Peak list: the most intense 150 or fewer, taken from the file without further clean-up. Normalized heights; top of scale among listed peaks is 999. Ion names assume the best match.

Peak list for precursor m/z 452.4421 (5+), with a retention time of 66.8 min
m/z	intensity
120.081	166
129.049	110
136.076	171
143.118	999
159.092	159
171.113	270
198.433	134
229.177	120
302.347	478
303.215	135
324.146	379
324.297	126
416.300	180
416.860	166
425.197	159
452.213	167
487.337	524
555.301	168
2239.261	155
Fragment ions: 303.215 [y2 +RK], 416.300 [y3 +L], 487.337 [y4 +A], 555.301 [y16+++], 171.113 [b2 +GL], 143.118 [a2], 324.146 [WH internal], 425.197 [WHT internal], 159.092 [W immonium]
Top candidate: GLWHTPADQTGHGSLNVALRK
Match confidence: 0.90
Modifications: none
Formula: C99H156N32O29
Precursor mass error: +1.1 ppm
Share of listed intensity explained: 62%
Bond coverage: 5 of 20
Protein: Isocitrate dehydrogenase [NAD] subunit 1, mitochondrial (IDH1, P28834)
Location: 90-110
Organism: Saccharomyces cerevisiae
Residues whose order the peaks leave open: G1-L2, W3-T5, P6-V17, R20-K21

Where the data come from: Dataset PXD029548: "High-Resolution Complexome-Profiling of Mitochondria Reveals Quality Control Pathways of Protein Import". The sample was prepared from Saccharomyces cerevisiae. Sample details: material: isolated mitochondria; extract: digitonin-solubilised protein complexes, blue native gel slice; fraction: gel slice 113. Protease: trypsin. These spectra were measured on Orbitrap Exploris 480.